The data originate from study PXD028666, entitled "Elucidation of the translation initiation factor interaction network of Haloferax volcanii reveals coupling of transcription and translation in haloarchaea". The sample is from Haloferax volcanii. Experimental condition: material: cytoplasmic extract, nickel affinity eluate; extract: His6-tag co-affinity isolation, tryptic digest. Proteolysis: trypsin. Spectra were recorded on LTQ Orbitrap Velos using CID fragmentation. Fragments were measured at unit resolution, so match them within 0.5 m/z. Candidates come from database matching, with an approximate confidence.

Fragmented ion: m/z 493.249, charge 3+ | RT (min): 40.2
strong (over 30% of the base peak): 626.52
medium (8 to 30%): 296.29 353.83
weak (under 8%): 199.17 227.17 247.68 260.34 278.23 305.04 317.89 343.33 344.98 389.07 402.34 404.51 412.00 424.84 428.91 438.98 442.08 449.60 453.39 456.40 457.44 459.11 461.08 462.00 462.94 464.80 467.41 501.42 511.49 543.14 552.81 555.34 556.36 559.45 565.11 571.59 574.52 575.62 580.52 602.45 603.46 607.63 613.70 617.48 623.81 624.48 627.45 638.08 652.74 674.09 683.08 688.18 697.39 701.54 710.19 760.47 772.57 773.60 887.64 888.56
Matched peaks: y5 at 555.34 | y11^2 at 626.52 | y12^2 at 683.08 | b2 at 227.17 | a2 at 199.17
Proposed sequence: LITEVHDDPDAPR (confident)
Molecular formula: C63H100N18O23
Calculated monoisotopic mass: 1476.7209 Da
Explained intensity: 47%
Cleavages seen: 3 of 12
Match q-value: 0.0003
Precursor neutral mass: 1476.725 Da